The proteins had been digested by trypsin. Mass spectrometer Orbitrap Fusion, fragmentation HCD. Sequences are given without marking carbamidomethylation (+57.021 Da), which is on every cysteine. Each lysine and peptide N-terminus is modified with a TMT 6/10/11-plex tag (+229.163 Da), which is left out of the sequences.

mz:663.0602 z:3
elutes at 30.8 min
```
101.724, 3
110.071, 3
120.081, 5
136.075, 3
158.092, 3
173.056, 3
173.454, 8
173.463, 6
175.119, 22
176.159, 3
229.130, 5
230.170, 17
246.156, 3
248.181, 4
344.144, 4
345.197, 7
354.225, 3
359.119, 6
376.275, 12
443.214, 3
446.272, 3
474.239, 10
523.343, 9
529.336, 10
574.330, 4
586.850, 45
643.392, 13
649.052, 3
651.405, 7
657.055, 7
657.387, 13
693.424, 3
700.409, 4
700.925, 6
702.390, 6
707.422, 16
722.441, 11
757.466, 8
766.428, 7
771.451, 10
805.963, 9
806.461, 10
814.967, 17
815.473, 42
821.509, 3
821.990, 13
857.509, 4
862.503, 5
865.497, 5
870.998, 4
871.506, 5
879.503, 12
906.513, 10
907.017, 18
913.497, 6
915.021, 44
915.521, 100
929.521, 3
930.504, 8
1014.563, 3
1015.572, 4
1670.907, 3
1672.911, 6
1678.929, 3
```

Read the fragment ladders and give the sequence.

With m/z 663.0602 and charge 3+, the precursor has a neutral mass of 1986.159 Da.

y ladder (C-terminus first), start = water + proton (19.018):
y1 175.119: +156.101 = R
y2 246.156: +71.037 = A
y4 446.272: +200.116 = a gap (could be L/I + S, or T + V, in either order)
y5 574.330: +128.058 = Q
y6 702.390: +128.060 = Q
y7 815.473: +113.083 = L/I
y8 930.504: +115.031 = D
MH+ exceeds the last y ion by 1056.66, corresponding to a gap, left open

b ions, from the N-terminus, starting at a proton (1.007):
b1 345.197: +344.190 = D with the terminal +229.16
b2 474.239: +129.042 = E
b4 700.409: +226.170 = maybe L/I + L/I

Joining the ladders at b 700.409 and y 930.504: 357.26 = K(+229.16)

These steps get as far as DE<226.170>KDLQQ<200.116>AR, leaving the gaps open. Leu and Ile weigh the same, so both are written L.

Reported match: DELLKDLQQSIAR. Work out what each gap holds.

LL accounts for the 226.170 gap (calc. 226.168).
SI accounts for the 200.116 gap (calc. 200.116).
Its calculated mass is 1986.152 Da, and the precursor gives 1986.159.

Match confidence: 0.99
Matched peaks:
586.850 b6++
815.473 y7
175.119 y1
230.170 intact tag
814.967 b10++
707.422 b8++
821.990 y12++
643.392 b7++
657.387 prec-NH3+++
806.461 b10-NH3++
529.336 b5++
771.451 b9++
474.239 b2
805.963 b10-H2O++
757.466 y11++
930.504 y8
345.197 b1
657.055 prec-H2O+++
702.390 y6
700.925 y10++
862.503 b11-H2O++
229.130 y2-NH3
871.506 b11++
574.330 y5
700.409 b4
246.156 y2
158.092 y1-NH3
446.272 y4